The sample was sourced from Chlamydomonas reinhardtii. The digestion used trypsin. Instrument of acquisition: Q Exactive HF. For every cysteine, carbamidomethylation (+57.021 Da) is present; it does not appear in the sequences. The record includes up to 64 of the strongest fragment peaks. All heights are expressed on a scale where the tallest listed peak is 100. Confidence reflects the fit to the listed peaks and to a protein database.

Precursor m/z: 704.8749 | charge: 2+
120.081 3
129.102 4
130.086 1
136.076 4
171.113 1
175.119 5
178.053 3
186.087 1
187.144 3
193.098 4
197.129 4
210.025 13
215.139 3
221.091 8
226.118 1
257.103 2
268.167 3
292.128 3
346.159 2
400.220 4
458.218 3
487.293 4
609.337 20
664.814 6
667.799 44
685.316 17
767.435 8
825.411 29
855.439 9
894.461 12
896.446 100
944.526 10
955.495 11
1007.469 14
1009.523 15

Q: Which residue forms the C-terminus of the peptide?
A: Arginine, R.

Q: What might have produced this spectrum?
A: LTANLATDATYVR (secure)

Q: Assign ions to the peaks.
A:
| m/z | ion |
|---|---|
| 136.076 | immonium Y |
| 175.119 | y1 |
| 186.087 | int. AN |
| 187.144 | a2 |
| 197.129 | b2-H2O |
| 215.139 | b2 |
| 268.167 | b3-H2O |
| 400.220 | b4 |
| 609.337 | y5 |
| 825.411 | y7 |
| 896.446 | y8 |
| 1009.523 | y9 |